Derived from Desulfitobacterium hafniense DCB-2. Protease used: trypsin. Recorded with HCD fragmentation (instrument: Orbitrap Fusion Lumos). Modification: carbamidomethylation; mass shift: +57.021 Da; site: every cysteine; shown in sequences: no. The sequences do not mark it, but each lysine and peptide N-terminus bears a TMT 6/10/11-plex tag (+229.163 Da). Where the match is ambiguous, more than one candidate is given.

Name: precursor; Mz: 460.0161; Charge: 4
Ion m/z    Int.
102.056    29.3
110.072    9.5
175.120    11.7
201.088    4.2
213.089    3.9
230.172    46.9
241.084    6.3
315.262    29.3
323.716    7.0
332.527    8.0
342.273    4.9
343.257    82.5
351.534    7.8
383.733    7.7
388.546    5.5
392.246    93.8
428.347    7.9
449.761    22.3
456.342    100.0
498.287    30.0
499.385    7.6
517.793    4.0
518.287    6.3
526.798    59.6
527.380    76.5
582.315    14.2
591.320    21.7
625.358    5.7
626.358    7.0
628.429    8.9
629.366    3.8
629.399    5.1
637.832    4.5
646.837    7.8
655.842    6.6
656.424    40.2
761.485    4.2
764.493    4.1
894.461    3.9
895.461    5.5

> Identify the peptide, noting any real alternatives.
ILAEEGPDHNKR [99%]

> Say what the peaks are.
102.056 is imm(E); 110.072 is imm(H); 175.120 is y1; 201.088 is int AE; 213.089 is int PD; 230.172 is whole tag; 315.262 is a1; 323.716 is y3++; 332.527 is y6+++; 343.257 is b1; 351.534 is y7+++; 383.733 is y4-NH3++; 392.246 is y4++; 428.347 is a2; 449.761 is y5++; 456.342 is b2; 498.287 is y6++; 499.385 is a3; 517.793 is y7-H2O++; 518.287 is y7-NH3++; 526.798 is y7++; 527.380 is b3; 582.315 is y8-H2O++; 591.320 is y8++; 628.429 is a4; 629.399 is y3-NH3; 646.837 is y9-H2O++; 655.842 is y9++; 656.424 is b4

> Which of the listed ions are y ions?
y1, y3, y4, y5, y6, y7, y8 and y9.

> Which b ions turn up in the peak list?
b1, b2, b3 and b4.

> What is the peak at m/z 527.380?
Ion b3 is the peak at m/z 527.380: the first 3 residues (ILA), charge 1+.